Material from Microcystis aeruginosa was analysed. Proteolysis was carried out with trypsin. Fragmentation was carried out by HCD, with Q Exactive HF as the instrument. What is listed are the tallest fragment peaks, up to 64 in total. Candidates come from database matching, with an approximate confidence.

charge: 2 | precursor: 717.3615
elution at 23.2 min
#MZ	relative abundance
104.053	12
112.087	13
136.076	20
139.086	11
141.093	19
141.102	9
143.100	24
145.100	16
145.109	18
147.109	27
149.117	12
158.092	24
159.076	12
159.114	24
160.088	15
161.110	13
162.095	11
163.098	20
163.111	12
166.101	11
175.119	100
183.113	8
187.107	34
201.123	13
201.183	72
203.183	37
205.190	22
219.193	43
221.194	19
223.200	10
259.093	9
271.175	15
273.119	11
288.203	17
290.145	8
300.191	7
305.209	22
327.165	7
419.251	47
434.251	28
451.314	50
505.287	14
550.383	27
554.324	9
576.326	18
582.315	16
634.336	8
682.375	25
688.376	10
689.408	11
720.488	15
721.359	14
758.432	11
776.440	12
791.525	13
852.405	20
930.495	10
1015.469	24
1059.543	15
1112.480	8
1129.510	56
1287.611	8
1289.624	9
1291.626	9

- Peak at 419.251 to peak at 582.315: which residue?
  The gap equals 163.064 and corresponds to tyrosine (Y), which has a residue mass of 163.063.

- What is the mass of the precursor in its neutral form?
  Take the m/z, subtract 1.00728, multiply what remains by 2, and you get 1432.708 Da.

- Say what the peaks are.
  y1+	175.119
b8-NH3+	1129.510
b1+	419.251
y1-NH3+	158.092
b7+	1015.469
cleaved tag	305.209
Y immonium	136.076
y8+	852.405
y2+	288.203
b2+	582.315
y2-NH3+	271.175
y7+	721.359
R-NH3 immonium	112.087
M immonium	104.053
a2+	554.324
y6+	634.336

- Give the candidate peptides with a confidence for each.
  [iTRAQ8plex]-NYMSGSAMLR (prob. 99%)